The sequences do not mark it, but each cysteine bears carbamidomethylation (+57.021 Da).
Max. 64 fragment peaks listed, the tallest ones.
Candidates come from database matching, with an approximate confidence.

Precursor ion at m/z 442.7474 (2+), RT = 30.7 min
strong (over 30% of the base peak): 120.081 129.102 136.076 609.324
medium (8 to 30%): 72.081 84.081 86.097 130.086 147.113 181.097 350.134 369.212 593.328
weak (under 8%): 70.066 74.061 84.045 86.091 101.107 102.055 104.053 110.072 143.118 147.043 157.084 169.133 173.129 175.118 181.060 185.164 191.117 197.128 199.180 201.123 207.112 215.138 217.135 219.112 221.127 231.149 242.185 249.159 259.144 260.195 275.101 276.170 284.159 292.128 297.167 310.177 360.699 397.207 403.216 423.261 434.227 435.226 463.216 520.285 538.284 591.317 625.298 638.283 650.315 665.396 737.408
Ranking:
1) FKEGYIK (uncertain)
2) FKADLYK (outside chance)
Measured neutral mass: 883.480 Da
Marked peaks, taking the likeliest candidate:
| m/z | ion |
|---|---|
| 84.045 | E-H2O immonium |
| 84.081 | K-NH3 immonium |
| 86.097 | L/I immonium |
| 101.107 | K immonium |
| 102.055 | E immonium |
| 120.081 | F immonium |
| 129.102 | y1-H2O |
| 130.086 | y1-NH3 |
| 136.076 | Y immonium |
| 147.113 | y1 |
| 242.185 | y2-H2O |
| 259.144 | b2-NH3 |
| 260.195 | y2 |
| 276.170 | b2 |
| 350.134 | int. EGY |
| 360.699 | y6-NH3^2+ |
| 369.212 | y6^2+ |
| 423.261 | y3 |
| 463.216 | int. EGYI |
| 591.317 | y5-H2O |
| 609.324 | y5 |
| 625.298 | b5 |

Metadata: Protease used: trypsin.